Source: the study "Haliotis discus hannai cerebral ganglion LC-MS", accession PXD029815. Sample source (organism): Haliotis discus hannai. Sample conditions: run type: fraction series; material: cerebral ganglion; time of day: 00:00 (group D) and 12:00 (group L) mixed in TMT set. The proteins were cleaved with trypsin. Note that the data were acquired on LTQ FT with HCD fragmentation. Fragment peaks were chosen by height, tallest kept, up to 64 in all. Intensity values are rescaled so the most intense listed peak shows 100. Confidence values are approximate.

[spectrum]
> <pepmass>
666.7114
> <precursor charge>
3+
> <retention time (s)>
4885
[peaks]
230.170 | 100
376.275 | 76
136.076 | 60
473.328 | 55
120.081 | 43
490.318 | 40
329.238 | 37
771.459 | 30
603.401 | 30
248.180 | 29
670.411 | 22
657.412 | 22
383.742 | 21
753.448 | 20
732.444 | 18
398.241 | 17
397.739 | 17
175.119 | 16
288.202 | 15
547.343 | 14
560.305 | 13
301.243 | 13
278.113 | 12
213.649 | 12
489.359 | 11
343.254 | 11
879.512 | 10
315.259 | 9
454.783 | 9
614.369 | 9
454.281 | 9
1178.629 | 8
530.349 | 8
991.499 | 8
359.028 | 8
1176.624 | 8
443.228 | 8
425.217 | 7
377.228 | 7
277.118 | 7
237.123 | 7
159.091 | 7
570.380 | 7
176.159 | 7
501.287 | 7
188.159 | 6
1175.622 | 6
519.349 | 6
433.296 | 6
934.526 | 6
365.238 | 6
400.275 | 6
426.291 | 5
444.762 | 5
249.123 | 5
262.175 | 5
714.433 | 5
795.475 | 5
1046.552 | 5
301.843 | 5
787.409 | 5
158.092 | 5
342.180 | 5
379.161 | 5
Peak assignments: 120.081 (Imm-F) | 136.076 (Imm-Y) | 230.170 (tag ion) | 249.123 (int(FT)) | 277.118 (int(FE)) | 278.113 (int(YN)) | 301.243 (a1) | 329.238 (b1) | 342.180 (int(PPF)) | 376.275 (y1) | 379.161 (int(TYN)) | 426.291 (b2) | 443.228 (int(PPFT)) | 490.318 (y2) | 603.401 (y3) | 670.411 (b4) | 714.433 (y4-H2O) | 732.444 (y4) | 753.448 (b5-H2O) | 771.459 (b5) | 879.512 (y5) | 934.526 (b6)
Assignment: (tmt)-VPPFTYNAFELNK(tmt) [0.99]
Modified residues: a TMT 6/10/11-plex tag on the N-terminus and a TMT 6/10/11-plex tag on K13 | Theoretical neutral mass: 1997.1028 Da | Mass error: +4.8 ppm | Intensity explained: 55% | Bond coverage: 10 of 12 | Protein: Hemocyanin type 1 (A0A7R6RYX0) | Residues: 3376-3388 | Precursor neutral mass: 1997.112 Da | Order not shown by the fragments: P3-F4, N7-A8